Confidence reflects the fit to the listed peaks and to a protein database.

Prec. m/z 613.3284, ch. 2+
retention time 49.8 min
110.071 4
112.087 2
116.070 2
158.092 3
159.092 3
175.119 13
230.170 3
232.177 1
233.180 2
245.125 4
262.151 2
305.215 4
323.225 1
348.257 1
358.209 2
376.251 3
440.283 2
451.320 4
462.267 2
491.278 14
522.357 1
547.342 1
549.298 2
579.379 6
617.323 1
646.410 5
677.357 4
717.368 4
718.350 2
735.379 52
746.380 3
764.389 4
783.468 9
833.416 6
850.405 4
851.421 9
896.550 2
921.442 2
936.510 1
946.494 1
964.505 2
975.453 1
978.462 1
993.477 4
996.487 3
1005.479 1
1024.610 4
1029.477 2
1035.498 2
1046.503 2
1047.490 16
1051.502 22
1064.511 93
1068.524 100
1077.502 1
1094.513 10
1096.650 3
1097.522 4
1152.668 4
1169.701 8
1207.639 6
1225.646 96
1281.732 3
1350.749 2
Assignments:
175.119: y1 +R
262.151: y2 +S
462.267: y4 +SL
549.298: y5 +S
735.379: y6 +W
850.405: y7 +D
376.251: b1 +[+304.2071]-A
491.278: b2 +D
677.357: b3 +W
764.389: b4 +S
851.421: b5 +S
964.505: b6 +L
158.092: y1-NH3
245.125: y2-NH3
358.209: y3-NH3
717.368: y6-H2O
718.350: y6-NH3
746.380: b4-H2O
833.416: b5-H2O
946.494: b6-H2O
348.257: a1
936.510: a6
1225.646: parent
112.087: immonium R-NH3
159.092: immonium W
305.215: cleaved tag
Candidates, best first: {"[+304.2071]-ADWSSLSR": "very strong"}
Modified residues: a TMTpro tag on the N-terminus | Elemental formula: C47[13C]7H85N13[15N]2O17 | Mass error: -0.1 ppm | Bond coverage: 7 of 7 | Taxon: Rattus norvegicus | Measured neutral mass: 1224.642 Da | Order not fixed by the main ion series: none

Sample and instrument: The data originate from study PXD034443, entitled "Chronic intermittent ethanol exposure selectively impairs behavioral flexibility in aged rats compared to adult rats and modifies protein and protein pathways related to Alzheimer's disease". The material is from Rattus norvegicus. The sample: material: hippocampus; time: aged (70 weeks old at start); tmt mix: ethanol gavage and water gavage rats; fraction: 4. Digestion: trypsin. Tandem mass spectra were obtained on Q Exactive HF.